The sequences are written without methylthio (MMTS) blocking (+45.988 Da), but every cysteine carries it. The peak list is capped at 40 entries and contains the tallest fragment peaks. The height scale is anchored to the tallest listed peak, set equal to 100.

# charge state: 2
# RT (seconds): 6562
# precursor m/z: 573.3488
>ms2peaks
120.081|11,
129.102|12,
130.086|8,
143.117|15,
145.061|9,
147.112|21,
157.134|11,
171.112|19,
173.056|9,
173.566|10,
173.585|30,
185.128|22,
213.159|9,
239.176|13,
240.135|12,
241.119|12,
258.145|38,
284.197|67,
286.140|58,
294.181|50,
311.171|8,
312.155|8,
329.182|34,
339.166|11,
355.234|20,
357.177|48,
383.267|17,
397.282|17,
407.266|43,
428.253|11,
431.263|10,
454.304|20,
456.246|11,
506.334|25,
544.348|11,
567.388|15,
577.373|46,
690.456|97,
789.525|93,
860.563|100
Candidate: N[+0.9840]GLAVLAVLFK (prob. 0.98)
Modified residues: deamidation on N1; Chemical formula: C55H92N12O14; Calculated monoisotopic mass: 1144.6856 Da; Mass error: -2.2 ppm; Explained intensity: 87%; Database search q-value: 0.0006; Observed mass: 1144.683 Da; Stretches of unproven order: N1-G2
Fragment ions: {"860.563": "y8", "690.456": "y6", "789.525": "y7", "284.197": "int(LAV)", "286.140": "b3", "294.181": "y2", "357.177": "b4", "577.373": "y5", "407.266": "y3", "258.145": "a3", "329.182": "a4", "506.334": "y4", "185.128": "int(LA)", "147.112": "y1", "355.234": "int(AVLA)", "171.112": "int(GL)", "383.267": "int(VLAV)", "397.282": "int(LAVL)", "143.117": "int(GL-CO)", "129.102": "y1-H2O", "456.246": "b5", "428.253": "a5", "339.166": "b4-H2O", "120.081": "imm F", "157.134": "int(LA-CO)", "431.263": "int(AVLF)", "213.159": "int(VL)", "173.056": "b2", "145.061": "a2", "130.086": "y1-NH3"}

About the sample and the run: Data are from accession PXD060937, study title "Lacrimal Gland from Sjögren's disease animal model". This one is from Mus musculus. Sample conditions: material: lacrimal gland; strain: BALB/c; health: healthy control; time: 38 weeks of age; extract: urea lysate, S-Trap tryptic digest. Proteolytic enzyme: trypsin. Spectra were acquired by HCD fragmentation; the instrument was Orbitrap Fusion ETD.